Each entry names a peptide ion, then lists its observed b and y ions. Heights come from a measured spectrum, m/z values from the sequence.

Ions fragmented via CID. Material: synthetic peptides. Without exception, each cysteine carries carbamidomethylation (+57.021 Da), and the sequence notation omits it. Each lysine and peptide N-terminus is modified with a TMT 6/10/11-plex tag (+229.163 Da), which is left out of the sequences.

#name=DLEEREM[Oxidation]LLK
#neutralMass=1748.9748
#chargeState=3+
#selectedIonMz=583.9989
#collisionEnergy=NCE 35
345.197 (I=999) b1, 376.276 (I=951) y1, 489.360 (I=904) y2, 587.324 (I=904) b3, 703.400 (I=856) y9^2+, 716.366 (I=714) b4,
458.281 (I=619) b2, 517.815 (I=523) y6^2+, 501.259 (I=476) b6^2+, 602.444 (I=476) y3, 436.737 (I=380) b5^2+, 687.860 (I=333) b9^2+,
631.318 (I=143) b8^2+, 646.858 (I=95) y8^2+, 749.479 (I=95) y4, 878.522 (I=95) y5, 375.243 (I=48) y4^2+
//

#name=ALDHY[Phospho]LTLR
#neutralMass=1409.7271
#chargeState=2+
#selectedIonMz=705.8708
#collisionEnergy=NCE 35
529.318 (I=999) b3, 882.423 (I=959) y6, 666.377 (I=549) b4, 997.450 (I=160) y7, 301.207 (I=130) b1, 414.291 (I=120) b2,
1110.534 (I=110) y8, 1236.623 (I=90) b8, 455.207 (I=70) b5^2+, 511.749 (I=60) b6^2+, 618.815 (I=60) b8^2+, 745.364 (I=60) y5,
502.335 (I=50) y4, 562.273 (I=50) b7^2+, 1022.491 (I=50) b6, 288.203 (I=40) y2, 389.251 (I=40) y3, 909.407 (I=40) b5,
555.771 (I=30) y8^2+, 1123.539 (I=20) b7, 333.692 (I=10) b4^2+, 441.715 (I=10) y6^2+
//

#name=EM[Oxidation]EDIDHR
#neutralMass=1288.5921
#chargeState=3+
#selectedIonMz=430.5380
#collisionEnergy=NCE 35
312.178 (I=999) y2, 750.318 (I=406) b4, 270.648 (I=254) y4^2+, 540.289 (I=254) y4, 175.119 (I=237) y1, 506.248 (I=237) b2,
328.162 (I=203) y5^2+, 635.291 (I=186) b3, 156.593 (I=135) y2^2+, 359.213 (I=135) b1, 558.247 (I=135) b7^2+, 655.316 (I=119) y5,
392.683 (I=102) y6^2+, 214.106 (I=51) y3^2+, 978.429 (I=51) b6, 466.201 (I=34) y7^2+, 863.402 (I=17) b5
//

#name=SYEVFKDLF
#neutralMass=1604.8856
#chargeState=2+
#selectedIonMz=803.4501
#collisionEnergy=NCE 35
664.369 (I=999) b7^2+, 720.911 (I=160) b8^2+, 609.308 (I=100) b3, 606.855 (I=70) b6^2+, 898.524 (I=70) y5, 997.592 (I=70) y6,
708.377 (I=60) b4, 751.455 (I=30) y4, 855.445 (I=30) b5, 1126.635 (I=30) y7, 1289.698 (I=30) y8, 317.202 (I=20) b1,
480.266 (I=20) b2
//

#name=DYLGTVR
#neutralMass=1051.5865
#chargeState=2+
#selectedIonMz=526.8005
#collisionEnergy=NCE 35
708.404 (I=999) y6, 779.414 (I=889) b5, 345.197 (I=779) b1, 878.482 (I=450) b6, 621.345 (I=410) b3, 175.119 (I=330) y1,
678.366 (I=330) b4, 508.260 (I=320) b2, 545.341 (I=170) y5, 432.257 (I=140) y4, 273.174 (I=110) y5^2+, 274.187 (I=70) y2,
375.235 (I=30) y3
//

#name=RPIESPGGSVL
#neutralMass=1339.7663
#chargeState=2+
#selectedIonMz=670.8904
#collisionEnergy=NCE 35
555.809 (I=999) b9^2+, 605.343 (I=759) b10^2+, 596.408 (I=290) b3, 725.451 (I=230) b4, 529.298 (I=190) y6, 1110.610 (I=180) b9,
812.483 (I=140) b5, 512.293 (I=120) b8^2+, 386.271 (I=110) b1, 616.330 (I=110) y7, 1023.578 (I=70) b8, 483.324 (I=60) b2,
955.509 (I=60) y10, 406.745 (I=30) b5^2+, 966.557 (I=30) b7, 1209.679 (I=30) b10, 231.170 (I=10) y2, 455.271 (I=10) b6^2+
//